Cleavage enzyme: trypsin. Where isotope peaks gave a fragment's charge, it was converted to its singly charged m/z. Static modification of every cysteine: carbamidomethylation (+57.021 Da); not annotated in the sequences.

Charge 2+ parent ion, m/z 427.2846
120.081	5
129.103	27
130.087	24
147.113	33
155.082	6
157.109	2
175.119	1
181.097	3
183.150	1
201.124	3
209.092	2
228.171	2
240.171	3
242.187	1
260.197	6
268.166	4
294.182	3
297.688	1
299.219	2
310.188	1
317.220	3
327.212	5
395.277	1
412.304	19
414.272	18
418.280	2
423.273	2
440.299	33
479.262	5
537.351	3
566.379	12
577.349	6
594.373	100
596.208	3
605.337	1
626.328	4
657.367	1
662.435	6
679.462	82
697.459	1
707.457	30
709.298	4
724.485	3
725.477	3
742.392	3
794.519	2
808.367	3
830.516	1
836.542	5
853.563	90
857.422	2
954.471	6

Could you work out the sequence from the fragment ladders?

For the precursor at m/z 427.2846 in charge state 2+, the neutral mass is 852.555 Da.

y ions, from the C-terminus, starting at water plus a proton (19.018):
y1 147.113: +128.095 = K
y2 260.197: +113.084 = L/I
y3 317.220: +57.023 = G
y4 414.272: +97.052 = P
y ion 697.459: +283.187 = an open gap
Intact peptide (MH+) less the final y ion: 156.10 = R

b ions: N-terminus first, starting mass one proton (1.007):
b ion 327.212: +326.205 = an open gap
b ion 440.299: +113.087 = L/I
b ion 537.351: +97.052 = P
b ion 594.373: +57.022 = G
b ion 707.457: +113.084 = L/I
From the last b ion up to MH+ less water: 128.09 = K

Given the precursor mass, the b ion at 327.212 and the y ion at 697.459 break bonds that are 170.10 apart: a gap, perhaps A + V, or G + L/I

Result: R[170.10]LPGLK, incomplete where a mass is shown. Each L may be isoleucine.

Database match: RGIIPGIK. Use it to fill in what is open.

170.10 = GI (calculated 170.106)
The whole peptide comes to 852.555 Da, against 852.555 measured.

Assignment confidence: near certain
Interpreted peaks:
m/z 147.11: y1
m/z 260.20: y2
m/z 317.22: y3
m/z 414.27: y4
m/z 697.46: y7
m/z 327.21: b3
m/z 440.30: b4
m/z 537.35: b5
m/z 594.37: b6
m/z 297.69: b6++
m/z 707.46: b7
m/z 129.10: y1-H2O
m/z 130.09: y1-NH3
m/z 242.19: y2-H2O
m/z 310.19: b3-NH3
m/z 423.27: b4-NH3
m/z 577.35: b6-NH3
m/z 299.22: a3
m/z 412.30: a4
m/z 566.38: a6
m/z 679.46: a7
m/z 418.28: parent-H2O++
m/z 853.56: parent
m/z 155.08: internal PG
m/z 268.17: internal IPG